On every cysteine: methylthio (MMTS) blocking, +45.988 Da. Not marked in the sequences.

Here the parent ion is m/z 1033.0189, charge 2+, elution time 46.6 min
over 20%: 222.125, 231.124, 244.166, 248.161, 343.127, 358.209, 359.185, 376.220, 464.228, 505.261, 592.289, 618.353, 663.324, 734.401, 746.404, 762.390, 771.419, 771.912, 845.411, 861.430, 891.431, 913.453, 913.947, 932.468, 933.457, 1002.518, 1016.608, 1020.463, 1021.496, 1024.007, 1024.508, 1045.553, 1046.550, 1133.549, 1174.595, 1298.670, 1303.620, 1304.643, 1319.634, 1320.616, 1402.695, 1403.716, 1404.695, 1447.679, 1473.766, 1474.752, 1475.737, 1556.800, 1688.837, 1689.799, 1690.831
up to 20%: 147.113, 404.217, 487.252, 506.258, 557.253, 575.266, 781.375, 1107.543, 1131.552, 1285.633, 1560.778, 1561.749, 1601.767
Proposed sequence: [-17.0265]-QKHSQAVEELADQLEQTK 0.99
Mods: cyclisation to pyroglutamate on the N-terminus; Elemental formula: C87H141N25O33; Precursor mass error: +5.3 ppm; Explained intensity: 67%; Bonds covered: 16 of 17; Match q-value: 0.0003; From protein: Myosin-9 (Myh9, Q8VDD5); Taxon: Mus musculus; Order not shown by the fragments: Q1-K2
Assigned peaks: y1 +K (147.113) | y2 +T (248.161) | y3 +Q (376.220) | y4 +E (505.261) | y5 +L (618.353) | y6 +Q (746.404) | y7 +D (861.430) | y8 +A (932.468) | y9 +L (1045.553) | y10 +E (1174.595) | y11 +E (1303.620) | y12 +V (1402.695) | y13 +A (1473.766) | y15 +SQ (1688.837) | y16^2 +H (913.453) | b4 (464.228) | b5 +Q (592.289) | b6 +A (663.324) | b7 +V (762.390) | b8 +E (891.431) | b9 +E (1020.463) | b10 +L (1133.549) | b12 +AD (1319.634) | b13 +Q (1447.679) | b14 +L (1560.778) | b15 +E (1689.799) | b15^2 (845.411) | y3-H2O (358.209) | y4-H2O (487.252) | y11-H2O (1285.633) | b2-H2O (222.125) | b3-H2O (359.185) | b5-NH3 (575.266) | prec-H2O^2 (1024.007) | prec-NH3^2 (1024.508) | y16^2 13C (913.947) | y9 13C (1046.550)

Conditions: The sample was sourced from Mus musculus. The sample: strain: C2C12; material: myoblast cell protein extract; treatment: biotinylated lnc-GD2H RNA pulldown; extract: streptavidin RNA pulldown, excised gel band. The proteins underwent trypsin digestion. The data come from Q Exactive.